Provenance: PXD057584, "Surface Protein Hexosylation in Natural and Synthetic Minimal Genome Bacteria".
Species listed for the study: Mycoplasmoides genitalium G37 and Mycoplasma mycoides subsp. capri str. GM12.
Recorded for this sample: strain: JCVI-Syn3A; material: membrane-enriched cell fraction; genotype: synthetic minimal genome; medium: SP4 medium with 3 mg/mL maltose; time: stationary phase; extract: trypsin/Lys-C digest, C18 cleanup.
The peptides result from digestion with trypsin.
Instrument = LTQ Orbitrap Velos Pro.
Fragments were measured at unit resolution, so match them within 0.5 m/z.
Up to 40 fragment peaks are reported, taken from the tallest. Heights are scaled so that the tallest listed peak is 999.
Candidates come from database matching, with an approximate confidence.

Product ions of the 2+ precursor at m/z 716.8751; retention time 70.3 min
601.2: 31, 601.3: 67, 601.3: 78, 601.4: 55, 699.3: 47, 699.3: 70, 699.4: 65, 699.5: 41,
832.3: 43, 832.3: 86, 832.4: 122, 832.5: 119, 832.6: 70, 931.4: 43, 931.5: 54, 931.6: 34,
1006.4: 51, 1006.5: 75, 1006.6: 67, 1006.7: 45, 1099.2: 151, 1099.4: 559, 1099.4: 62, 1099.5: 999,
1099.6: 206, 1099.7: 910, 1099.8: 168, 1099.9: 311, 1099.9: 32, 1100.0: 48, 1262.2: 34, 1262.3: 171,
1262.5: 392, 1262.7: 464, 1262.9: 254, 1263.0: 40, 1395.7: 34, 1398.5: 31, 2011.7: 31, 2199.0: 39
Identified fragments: y8 832.4, y9 931.5, y11 1099.5, y12 1262.7, b6 601.3, y7-H2O 699.4
Likeliest peptide: GIYPAVDPLASSSR
Confidence: 40%
Neutral mass: 1431.736 Da